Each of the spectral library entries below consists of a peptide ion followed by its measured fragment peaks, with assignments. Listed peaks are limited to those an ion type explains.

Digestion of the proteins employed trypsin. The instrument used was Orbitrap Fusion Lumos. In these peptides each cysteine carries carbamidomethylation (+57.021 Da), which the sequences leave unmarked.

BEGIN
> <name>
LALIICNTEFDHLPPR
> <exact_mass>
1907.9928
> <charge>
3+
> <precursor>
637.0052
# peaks
{102.055, 132} = Imm-E
{120.081, 999} = Imm-F
{157.133, 160} = a2
{175.119, 346} = y1
{185.128, 333} = b2
{298.212, 286} = b3
{369.223, 637} = y3
{863.459, 125} = y7-H2O
{881.470, 185} = y7
{1225.589, 181} = y10
{1385.629, 446} = y11
{1498.707, 300} = y12
END
Match confidence: 0.99

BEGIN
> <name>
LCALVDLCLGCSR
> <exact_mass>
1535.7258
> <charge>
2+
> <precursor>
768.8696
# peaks
{133.043, 41} = Imm-C(cam)
{157.133, 74} = internal AL-CO
{158.092, 12} = y1-NH3
{175.119, 47} = y1
{185.128, 43} = internal AL
{185.164, 15} = internal LV-CO
{204.080, 39} = internal CA-CO
{213.159, 12} = internal LV
{232.075, 104} = internal CA
{246.127, 91} = a2
{262.151, 33} = y2
{274.121, 386} = b2
{284.195, 27} = internal ALV
{317.162, 21} = a3
{328.185, 19} = internal LVD
{331.143, 19} = internal CLG
{345.158, 806} = b3
{387.206, 11} = internal LCL
{389.145, 23} = internal DLC
{405.155, 16} = y3-NH3
{422.183, 37} = y3
{430.247, 66} = a4
{444.227, 77} = internal CALV
{458.243, 90} = b4
{462.175, 27} = y4-NH3
{479.202, 176} = y4
{529.315, 15} = a5
{557.312, 16} = b5
{575.261, 34} = y5-NH3
{592.286, 144} = y5
{672.333, 30} = b6
{735.291, 35} = y6-NH3
{752.315, 301} = y6
{848.376, 13} = y7-NH3
{865.400, 577} = y7
{963.399, 28} = y8-NH3
{980.426, 999} = y8
{1079.494, 785} = y9
{1192.578, 378} = y10
{1246.583, 11} = y11-NH3
{1263.615, 607} = y11
{1423.650, 26} = y12
END
Match confidence: 0.99